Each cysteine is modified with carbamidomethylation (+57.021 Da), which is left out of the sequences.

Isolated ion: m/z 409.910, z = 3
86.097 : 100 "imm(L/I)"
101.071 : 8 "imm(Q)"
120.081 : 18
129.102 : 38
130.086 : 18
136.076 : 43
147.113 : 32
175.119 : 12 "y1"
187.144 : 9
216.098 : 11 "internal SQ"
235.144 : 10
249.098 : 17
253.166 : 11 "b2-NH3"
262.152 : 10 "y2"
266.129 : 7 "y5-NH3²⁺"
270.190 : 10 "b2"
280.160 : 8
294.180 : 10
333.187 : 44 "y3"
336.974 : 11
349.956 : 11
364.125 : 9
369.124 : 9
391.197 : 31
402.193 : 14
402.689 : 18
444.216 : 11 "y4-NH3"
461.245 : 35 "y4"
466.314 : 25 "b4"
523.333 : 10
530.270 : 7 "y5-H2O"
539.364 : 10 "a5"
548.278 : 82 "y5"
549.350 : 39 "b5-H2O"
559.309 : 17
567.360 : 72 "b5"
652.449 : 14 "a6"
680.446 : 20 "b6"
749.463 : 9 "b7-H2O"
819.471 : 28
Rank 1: IRPVTISQASR
Reliability: 99%
Modifications: none
Molecular formula: C52H94N18O16
Calculated mass: 1226.7095 Da
Bonds covered: 8 of 10
Measured neutral mass: 1226.708 Da

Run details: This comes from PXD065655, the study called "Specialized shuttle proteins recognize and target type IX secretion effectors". The biological source of the sample is Flavobacterium johnsoniae. Sample conditions: strain: CJ1827 (streptomycin-resistant derivative of ATCC 17061); material: cell lysate; medium: Casitone Yeast Extract (CYE); extract: anti-GFP co-immunoprecipitation after DSSO cross-linking. Enzymatic digestion was performed using trypsin. Analysis was carried out on Q Exactive Plus. These are deconvoluted peaks, so an ion of higher charge, the precursor included, can appear at its 1+ m/z.